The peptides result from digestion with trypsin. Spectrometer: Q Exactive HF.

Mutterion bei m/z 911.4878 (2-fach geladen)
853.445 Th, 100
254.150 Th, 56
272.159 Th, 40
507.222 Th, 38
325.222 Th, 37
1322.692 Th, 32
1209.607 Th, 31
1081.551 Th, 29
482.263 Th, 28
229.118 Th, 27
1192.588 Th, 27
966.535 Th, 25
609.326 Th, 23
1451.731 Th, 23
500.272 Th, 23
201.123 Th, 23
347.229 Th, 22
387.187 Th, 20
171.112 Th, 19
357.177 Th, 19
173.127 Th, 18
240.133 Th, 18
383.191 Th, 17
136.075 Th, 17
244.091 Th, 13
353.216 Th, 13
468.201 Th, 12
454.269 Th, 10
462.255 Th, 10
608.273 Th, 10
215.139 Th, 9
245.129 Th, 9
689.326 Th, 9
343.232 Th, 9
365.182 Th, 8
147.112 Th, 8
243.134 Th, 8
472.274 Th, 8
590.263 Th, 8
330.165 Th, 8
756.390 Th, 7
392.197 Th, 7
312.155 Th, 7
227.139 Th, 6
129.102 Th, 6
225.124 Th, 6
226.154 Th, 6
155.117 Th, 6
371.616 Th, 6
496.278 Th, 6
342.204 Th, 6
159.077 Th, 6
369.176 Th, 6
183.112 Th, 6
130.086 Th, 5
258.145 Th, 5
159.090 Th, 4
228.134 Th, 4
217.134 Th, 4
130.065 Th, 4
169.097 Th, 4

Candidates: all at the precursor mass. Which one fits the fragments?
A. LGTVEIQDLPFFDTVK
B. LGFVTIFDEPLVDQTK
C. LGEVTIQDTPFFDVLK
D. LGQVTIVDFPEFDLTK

A, namely LGTVEIQDLPFFDTVK.

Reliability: 99%
Interpreted peaks: 853.445 = y7, 254.150 = b3-H2O, 272.159 = b3, 507.222 = int(PFFD), 1322.692 = y11, 1209.607 = y10, 1081.551 = y9, 482.263 = b5-H2O, 229.118 = int(VE), 1192.588 = y10-NH3, 966.535 = y8, 609.326 = y5, 1451.731 = y12, 500.272 = b5, 201.123 = int(TV), 347.229 = y3, 387.187 = int(GTVE), 171.112 = b2, 357.177 = int(IQD), 173.127 = int(TV-CO), 240.133 = int(GTV-H2O), 244.091 = int(QD), 353.216 = b4-H2O, 462.255 = y4, 608.273 = int(PFFDT), 215.139 = int(EI-CO), 245.129 = int(PF), 147.112 = y1, 243.134 = int(EI), 472.274 = a5, 330.165 = int(TVE), 756.390 = y6, 392.197 = int(PFF), 312.155 = int(TVE-H2O), 129.102 = y1-H2O, 225.124 = int(EI-H2O), 342.204 = int(VEI), 159.077 = int(GT), 183.112 = int(TV-H2O), 130.086 = y1-NH3, 258.145 = int(GTV), 217.134 = int(PF-CO)